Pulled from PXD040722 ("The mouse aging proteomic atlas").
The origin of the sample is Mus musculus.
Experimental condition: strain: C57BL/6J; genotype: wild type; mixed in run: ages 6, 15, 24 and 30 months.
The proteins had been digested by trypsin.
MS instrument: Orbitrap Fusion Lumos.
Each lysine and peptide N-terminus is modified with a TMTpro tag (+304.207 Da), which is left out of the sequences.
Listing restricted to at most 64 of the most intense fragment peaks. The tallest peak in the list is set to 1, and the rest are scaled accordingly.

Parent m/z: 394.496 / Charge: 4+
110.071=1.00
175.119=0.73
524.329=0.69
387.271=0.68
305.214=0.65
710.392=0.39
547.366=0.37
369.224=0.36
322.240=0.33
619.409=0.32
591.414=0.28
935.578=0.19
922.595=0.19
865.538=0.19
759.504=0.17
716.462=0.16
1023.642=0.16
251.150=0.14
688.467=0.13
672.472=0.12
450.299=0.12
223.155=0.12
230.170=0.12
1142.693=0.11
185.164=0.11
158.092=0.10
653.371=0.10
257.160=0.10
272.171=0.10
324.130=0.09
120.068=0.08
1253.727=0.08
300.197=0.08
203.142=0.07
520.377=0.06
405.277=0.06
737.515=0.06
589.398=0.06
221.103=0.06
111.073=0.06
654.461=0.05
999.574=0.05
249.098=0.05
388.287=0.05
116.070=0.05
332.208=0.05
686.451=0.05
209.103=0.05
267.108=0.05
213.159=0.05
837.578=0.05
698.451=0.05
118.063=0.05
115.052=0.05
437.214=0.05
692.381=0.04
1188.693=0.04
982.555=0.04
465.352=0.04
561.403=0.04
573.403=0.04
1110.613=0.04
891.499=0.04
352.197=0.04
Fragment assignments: 175.119 y1 +R, 387.271 y3 +LV, 524.329 y4 +H, 653.371 y5 +E, 710.392 y6 +G, 1142.693 y7 +K, 922.595 b3 +QKG, 1188.693 b5 +EH, 158.092 y1-17, 257.160 y2-17, 692.381 y6-18, 405.277 a1, 837.578 a2, 185.164 internal LV-28, 213.159 internal LV, 223.155 internal HL-28, 249.098 internal EH-18, 251.150 internal HL, 267.108 internal EH, 324.130 internal GEH, 437.214 internal GEHL, 110.071 imm. H, 305.214 tag ion, 111.073 imm. H isotope
Ranking: {"QKGEHLVR": "99%"}
Explained intensity: 56%
Cleavages seen: 6 of 7
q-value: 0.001
Protein match: Supervillin (Svil, Q8K4L3)
Position in protein: 1753-1760
Neutral mass: 1573.955 Da
Order taken from the database: L6-V7